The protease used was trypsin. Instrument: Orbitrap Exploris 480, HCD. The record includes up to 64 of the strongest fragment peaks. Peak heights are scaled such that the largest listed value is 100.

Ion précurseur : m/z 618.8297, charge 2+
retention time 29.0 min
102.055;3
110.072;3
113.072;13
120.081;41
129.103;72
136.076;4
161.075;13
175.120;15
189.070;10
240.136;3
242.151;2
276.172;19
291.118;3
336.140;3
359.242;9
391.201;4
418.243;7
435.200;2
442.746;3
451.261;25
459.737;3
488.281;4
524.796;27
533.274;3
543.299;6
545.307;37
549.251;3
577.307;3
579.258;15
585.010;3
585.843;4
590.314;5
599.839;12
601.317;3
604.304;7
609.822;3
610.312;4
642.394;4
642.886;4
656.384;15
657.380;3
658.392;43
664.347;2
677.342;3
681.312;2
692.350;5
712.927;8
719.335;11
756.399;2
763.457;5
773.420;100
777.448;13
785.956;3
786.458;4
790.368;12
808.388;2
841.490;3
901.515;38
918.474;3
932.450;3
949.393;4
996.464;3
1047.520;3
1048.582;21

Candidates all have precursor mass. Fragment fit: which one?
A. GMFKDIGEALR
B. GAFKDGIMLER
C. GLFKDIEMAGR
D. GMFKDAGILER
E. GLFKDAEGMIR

Choose A, GMFKDIGEALR. Count the b and y ions that match: 15 for A, 2 for B, 2 for C, 11 for D and 2 for E.

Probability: 0.99
Peak assignments:
| m/z | ion |
|---|---|
| 773.420 | y7 |
| 658.392 | y6 |
| 120.081 | Imm-F |
| 901.515 | y8 |
| 545.307 | y5 |
| 524.796 | y9++ |
| 451.261 | y8++ |
| 1048.582 | y9 |
| 276.172 | FK internal |
| 175.120 | y1 |
| 579.258 | b5 |
| 161.075 | a2 |
| 189.070 | b2 |
| 359.242 | y3 |
| 692.350 | b6 |
| 590.314 | y10++ |
| 610.312 | precursor-NH3++ |
| 488.281 | y4 |
| 391.201 | FKD internal |
| 442.746 | y8-NH3++ |
| 102.055 | Imm-E |
| 336.140 | b3 |
| 609.822 | precursor-H2O++ |
| 664.347 | a6 |
| 756.399 | y7-NH3 |